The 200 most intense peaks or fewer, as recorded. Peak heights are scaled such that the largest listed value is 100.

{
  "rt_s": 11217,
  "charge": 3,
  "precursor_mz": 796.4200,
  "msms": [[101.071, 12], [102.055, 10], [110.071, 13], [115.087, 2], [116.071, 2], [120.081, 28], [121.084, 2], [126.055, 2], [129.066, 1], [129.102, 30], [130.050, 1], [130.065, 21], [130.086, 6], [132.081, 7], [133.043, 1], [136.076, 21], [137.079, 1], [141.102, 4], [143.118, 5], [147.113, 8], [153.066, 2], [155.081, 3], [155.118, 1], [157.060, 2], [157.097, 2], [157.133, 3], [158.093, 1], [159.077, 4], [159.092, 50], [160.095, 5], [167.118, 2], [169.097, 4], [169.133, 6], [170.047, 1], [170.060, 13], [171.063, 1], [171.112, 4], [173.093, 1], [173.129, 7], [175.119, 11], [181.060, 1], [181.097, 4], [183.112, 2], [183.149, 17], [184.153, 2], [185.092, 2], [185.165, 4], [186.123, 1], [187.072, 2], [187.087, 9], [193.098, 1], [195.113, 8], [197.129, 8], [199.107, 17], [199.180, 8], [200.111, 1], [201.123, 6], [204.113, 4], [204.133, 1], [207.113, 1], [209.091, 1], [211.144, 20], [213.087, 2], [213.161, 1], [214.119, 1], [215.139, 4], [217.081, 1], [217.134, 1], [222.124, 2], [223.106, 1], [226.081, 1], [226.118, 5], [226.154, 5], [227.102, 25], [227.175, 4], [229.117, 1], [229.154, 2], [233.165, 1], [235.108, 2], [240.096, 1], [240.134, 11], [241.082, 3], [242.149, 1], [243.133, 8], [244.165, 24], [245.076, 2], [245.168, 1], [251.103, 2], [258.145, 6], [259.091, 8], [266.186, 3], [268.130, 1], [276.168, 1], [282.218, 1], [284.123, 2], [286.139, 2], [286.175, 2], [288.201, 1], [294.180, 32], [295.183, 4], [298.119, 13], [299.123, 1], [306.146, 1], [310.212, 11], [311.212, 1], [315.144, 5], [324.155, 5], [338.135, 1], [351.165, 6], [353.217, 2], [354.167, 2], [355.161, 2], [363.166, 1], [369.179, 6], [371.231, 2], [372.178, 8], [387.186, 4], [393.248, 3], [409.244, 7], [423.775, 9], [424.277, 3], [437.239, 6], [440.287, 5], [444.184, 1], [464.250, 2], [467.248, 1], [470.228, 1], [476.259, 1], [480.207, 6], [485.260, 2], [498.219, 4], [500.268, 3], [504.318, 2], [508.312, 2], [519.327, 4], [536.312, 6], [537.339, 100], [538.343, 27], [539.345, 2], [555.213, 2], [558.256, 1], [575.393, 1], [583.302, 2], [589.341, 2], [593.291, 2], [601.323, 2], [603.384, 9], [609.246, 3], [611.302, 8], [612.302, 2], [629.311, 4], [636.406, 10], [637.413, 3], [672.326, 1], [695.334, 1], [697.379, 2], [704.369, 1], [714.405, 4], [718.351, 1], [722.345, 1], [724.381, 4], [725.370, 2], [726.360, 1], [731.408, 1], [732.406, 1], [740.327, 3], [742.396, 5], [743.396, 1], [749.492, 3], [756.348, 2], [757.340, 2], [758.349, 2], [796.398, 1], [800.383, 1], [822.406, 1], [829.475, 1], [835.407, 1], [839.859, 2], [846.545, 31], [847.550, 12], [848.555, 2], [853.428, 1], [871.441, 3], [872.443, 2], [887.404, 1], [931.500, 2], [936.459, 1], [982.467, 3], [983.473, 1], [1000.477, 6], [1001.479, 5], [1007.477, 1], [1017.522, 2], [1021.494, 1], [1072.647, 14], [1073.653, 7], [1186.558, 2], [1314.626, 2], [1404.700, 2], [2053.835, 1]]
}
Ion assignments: 147.113 -> y1; 244.165 -> y2; 440.287 -> y4; 537.339 -> y5; 636.406 -> y6; 749.492 -> y7; 846.545 -> y8; 423.775 -> y8++; 1072.647 -> y10; 258.145 -> b2; 387.186 -> b3; 629.311 -> b5; 742.396 -> b6; 871.441 -> b7; 1000.477 -> b8; 1186.558 -> b9; 129.102 -> y1-H2O; 130.086 -> y1-NH3; 226.154 -> y2-H2O; 240.134 -> b2-H2O; 369.179 -> b3-H2O; 185.092 -> b3-H2O++; 498.219 -> b4-H2O; 611.302 -> b5-H2O; 724.381 -> b6-H2O; 725.370 -> b6-NH3; 853.428 -> b7-H2O; 982.467 -> b8-H2O; 102.055 -> a1; 714.405 -> a6; 294.180 -> internal VPP; 306.146 -> internal PEP-H2O; 310.212 -> internal PLV; 324.155 -> internal PEP; 354.167 -> internal EEL-H2O; 372.178 -> internal EEL; 393.248 -> internal VPPV; 437.239 -> internal PEPL; 485.260 -> internal EELI; 500.268 -> internal KEEL; 504.318 -> internal PLVPP; 558.256 -> internal IEEW; 603.384 -> internal PLVPPV; 159.092 -> W immonium; 160.095 -> W immonium isotope; 245.168 -> y2 isotope; 295.183 -> internal VPP isotope; 424.277 -> y8++ isotope; 538.343 -> y5 isotope; 539.345 -> y5 2nd isotope; 612.302 -> b5-H2O isotope; 637.413 -> y6 isotope; 743.396 -> b6 isotope; 847.550 -> y8 isotope; 848.555 -> y8 2nd isotope; 872.443 -> b7 isotope; 983.473 -> b8-H2O isotope; 1001.479 -> b8 isotope; 1073.653 -> y10 isotope
Putative peptide: EKEELIEEWQ[Deamidated]PEPLVPPVPK
Probability correct: 0.50
Could also be: EKEELIEEWQPEPLVPPVPK selected as M+1, probability 0.45
Either deamidation, or the instrument picked a heavier isotope.
Protein: Serine palmitoyltransferase 1 (SPTLC1, O15269)
Organism: Homo sapiens
Neutral mass: 2386.238 Da

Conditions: The sample analysed here came from Homo sapiens. Recorded for this sample: material: peripheral blood mononuclear cells; treatment: untreated control; extract: cytoplasmic proteins; method: LC-MS/MS, Q Exactive. For digestion, trypsin was used. Fragmentation by HCD.